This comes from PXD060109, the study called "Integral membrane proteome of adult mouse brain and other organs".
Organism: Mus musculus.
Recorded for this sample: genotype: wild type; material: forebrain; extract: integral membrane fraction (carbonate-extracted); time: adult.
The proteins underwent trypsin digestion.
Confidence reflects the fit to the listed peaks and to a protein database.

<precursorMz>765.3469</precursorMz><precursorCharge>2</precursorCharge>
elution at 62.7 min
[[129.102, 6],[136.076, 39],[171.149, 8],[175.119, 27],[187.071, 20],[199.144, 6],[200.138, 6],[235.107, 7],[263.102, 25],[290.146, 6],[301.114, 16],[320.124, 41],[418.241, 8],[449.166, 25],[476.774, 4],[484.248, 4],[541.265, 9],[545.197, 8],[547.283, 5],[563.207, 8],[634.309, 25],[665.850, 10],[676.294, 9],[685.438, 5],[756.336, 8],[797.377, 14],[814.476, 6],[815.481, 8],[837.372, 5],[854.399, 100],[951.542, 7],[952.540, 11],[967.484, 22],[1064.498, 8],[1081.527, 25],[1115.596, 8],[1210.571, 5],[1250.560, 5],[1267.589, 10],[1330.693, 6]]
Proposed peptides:
1. [+27.9949]-AYGENIGYSEKDR: 0.85
Mods: formylation on the N-terminus | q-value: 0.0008 | Protein's organism: Mus musculus
Annotated peaks: 136.076 is imm(Y); 175.119 is y1+; 187.071 is int GE; 235.107 is a2+; 263.102 is b2+; 290.146 is y2+; 301.114 is int GEN; 320.124 is b3+; 418.241 is y3+; 449.166 is b4+; 484.248 is y8++; 541.265 is y9++; 545.197 is b5-H2O+; 547.283 is y4+; 563.207 is b5+; 634.309 is y5+; 676.294 is b6+; 756.336 is p-H2O++; 797.377 is y6+; 837.372 is y7-NH3+; 854.399 is y7+; 967.484 is y8+; 1064.498 is y9-NH3+; 1081.527 is y9+; 1210.571 is y10+; 1250.560 is y11-NH3+; 1267.589 is y11+